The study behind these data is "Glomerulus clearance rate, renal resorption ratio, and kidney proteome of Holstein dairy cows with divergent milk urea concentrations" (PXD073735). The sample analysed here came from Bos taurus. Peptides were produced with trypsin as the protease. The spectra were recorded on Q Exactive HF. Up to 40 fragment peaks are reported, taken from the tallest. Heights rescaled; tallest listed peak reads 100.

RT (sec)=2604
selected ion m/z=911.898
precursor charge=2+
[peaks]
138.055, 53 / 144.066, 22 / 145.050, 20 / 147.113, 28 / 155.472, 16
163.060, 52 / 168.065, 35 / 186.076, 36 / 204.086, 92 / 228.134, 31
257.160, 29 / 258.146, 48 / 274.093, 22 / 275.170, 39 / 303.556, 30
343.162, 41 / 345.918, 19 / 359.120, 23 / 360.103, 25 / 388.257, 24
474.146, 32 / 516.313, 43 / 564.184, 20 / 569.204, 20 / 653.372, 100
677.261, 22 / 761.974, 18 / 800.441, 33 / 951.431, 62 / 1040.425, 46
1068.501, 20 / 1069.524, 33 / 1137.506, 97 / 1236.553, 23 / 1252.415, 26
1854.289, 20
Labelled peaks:
y1+	147.113
b2+	228.134
y2-H2O+	257.160
y2-NH3+	258.146
y2+	275.170
b3+	343.162
internal NDE	359.120
internal DED	360.103
y3+	388.257
internal NDED	474.146
y4+	516.313
internal C[+47.9847]FHQ	564.184
y5+	653.372
y6+	800.441
y7+	951.431
y9+	1137.506
y10+	1236.553
Proposed peptide: LNDEDVGEC[+47.9847]FHQIQK
Certainty: probable, 90%
Other candidates: -
Modified residues: trioxidation on C9
Matched intensity: 54%
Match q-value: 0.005
From protein: Cubilin (CUBN, F1MKV7)
Species: Bos taurus
Observed mass: 1821.781 Da
Order not fixed by the main ion series: L1-N2, E4-D5, G7-E8